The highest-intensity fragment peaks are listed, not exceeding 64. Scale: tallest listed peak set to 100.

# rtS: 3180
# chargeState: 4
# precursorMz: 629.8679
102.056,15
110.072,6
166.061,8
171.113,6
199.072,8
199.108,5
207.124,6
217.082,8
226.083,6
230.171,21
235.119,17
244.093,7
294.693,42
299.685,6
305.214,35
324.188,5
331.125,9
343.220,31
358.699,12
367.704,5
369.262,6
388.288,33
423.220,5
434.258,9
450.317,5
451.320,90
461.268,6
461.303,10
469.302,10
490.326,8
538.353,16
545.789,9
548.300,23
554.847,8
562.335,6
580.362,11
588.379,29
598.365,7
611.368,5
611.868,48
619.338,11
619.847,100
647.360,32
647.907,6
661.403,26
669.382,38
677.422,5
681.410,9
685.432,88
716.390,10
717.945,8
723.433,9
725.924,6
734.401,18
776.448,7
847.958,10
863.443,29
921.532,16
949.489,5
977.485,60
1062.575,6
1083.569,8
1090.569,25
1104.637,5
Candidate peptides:
* (+304.21)-K(+304.21)IEENVLQGSETEK(+304.21) - secure, 99%
Modifications: a TMTpro tag on the N-terminus, a TMTpro tag on K1 and a TMTpro tag on K14
Elemental formula: C91[13C]21H189N21[15N]6O36
Explained intensity: 23%
Bond coverage: 9 of 13
Observed mass: 2515.442 Da
Labelled peaks: immonium E = 102.06 | whole tag = 305.21 | b1++ = 369.26 | y1 = 451.32 | b3++ = 490.33 | b4++ = 554.85 | y2 = 580.36 | b5++ = 611.87 | b6++ = 661.40 | y3 = 681.41 | b7++ = 717.95
Probable co-eluting peptide: (+304.21)-ENVSENLIPHK(+304.21), 3+, precursor 630.03. Ions: b2 = 548.30 | y2 = 588.38 | y3 = 685.43 | b4 = 734.40 | b5 = 863.44 | b6 = 977.49 | b7 = 1090.57

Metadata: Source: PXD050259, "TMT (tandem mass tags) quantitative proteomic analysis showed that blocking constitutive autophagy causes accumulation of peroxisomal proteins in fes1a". Origin (species): Arabidopsis thaliana. Recorded for this sample: material: seedlings; medium: MS solid medium. The protein sample was treated with trypsin for digestion. How were the spectra acquired? On Q Exactive HF, using HCD.